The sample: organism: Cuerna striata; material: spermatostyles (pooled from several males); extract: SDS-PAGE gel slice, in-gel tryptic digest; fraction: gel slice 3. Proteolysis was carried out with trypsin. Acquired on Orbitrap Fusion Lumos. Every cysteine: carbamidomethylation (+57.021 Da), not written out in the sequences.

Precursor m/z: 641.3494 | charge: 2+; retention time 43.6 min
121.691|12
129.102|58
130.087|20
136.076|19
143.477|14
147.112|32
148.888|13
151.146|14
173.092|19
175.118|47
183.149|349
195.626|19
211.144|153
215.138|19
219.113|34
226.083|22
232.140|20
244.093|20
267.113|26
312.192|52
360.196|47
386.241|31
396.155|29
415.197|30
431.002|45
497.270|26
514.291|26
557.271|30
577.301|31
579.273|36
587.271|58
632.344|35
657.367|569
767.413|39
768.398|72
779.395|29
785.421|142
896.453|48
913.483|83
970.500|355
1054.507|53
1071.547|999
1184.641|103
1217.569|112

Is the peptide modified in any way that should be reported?
No, nothing to report.

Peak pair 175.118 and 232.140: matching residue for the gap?
Here the gap is 57.022, a match for glycine (G) with its residue mass of 57.021.

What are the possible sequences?
PITGQQPSIQGR
Assignment confidence: very strong, 99%
Also possible: n/a

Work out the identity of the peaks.
y(1) 175.118, y(2) 232.140, y(3) 360.196, y(6) 657.367, y(7) 785.421, y(8) 913.483, y(9) 970.500, y(10) 1071.547, y(11) 1184.641, b(2) 211.144, b(3) 312.192, b(5) 497.270, y(7)-18 767.413, y(7)-17 768.398, y(8)-17 896.453, y(10)-17 1054.507, a(2) 183.149, precursor-18^2 632.344, internal IT 215.138